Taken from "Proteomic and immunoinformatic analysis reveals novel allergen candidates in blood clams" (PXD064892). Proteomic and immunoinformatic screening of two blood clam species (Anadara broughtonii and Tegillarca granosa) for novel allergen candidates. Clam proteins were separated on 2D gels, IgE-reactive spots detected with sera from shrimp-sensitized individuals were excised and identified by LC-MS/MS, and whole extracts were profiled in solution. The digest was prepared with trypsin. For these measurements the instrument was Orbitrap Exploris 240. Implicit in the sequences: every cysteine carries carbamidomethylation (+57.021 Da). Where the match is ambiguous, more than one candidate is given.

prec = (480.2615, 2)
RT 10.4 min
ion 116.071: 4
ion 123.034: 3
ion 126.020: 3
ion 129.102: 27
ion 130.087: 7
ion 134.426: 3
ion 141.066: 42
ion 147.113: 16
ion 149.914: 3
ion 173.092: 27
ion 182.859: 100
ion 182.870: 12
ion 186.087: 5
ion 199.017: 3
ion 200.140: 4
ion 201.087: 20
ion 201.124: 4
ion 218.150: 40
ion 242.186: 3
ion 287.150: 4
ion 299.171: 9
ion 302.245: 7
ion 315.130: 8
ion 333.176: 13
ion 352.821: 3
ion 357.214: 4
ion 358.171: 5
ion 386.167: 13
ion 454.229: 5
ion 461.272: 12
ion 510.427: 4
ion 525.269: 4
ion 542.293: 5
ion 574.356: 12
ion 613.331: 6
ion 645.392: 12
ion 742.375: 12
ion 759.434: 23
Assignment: GE(+14.02)NALKDAK
Probability: 0.90
Modifications: methylation on E2 | Mass error: +0.1 ppm | Cleavages seen: 7 of 8 | Order not fixed by the main ion series: G1-E2
Interpreted peaks: 218.150 (y(2)) | 173.092 (a(2)) | 129.102 (y(1)-H2O) | 759.434 (y(7)) | 201.087 (b(2)) | 147.113 (y(1)) | 386.167 (b(4)) | 333.176 (y(3)) | 574.356 (y(5)) | 645.392 (y(6)) | 461.272 (y(4)) | 742.375 (b(7)) | 299.171 (NAL internal) | 315.130 (b(3)) | 130.087 (y(1)-NH3) | 186.087 (NA internal) | 358.171 (a(4)) | 200.140 (y(2)-H2O) | 357.214 (LKD internal) | 201.124 (y(2)-NH3) | 242.186 (LK internal)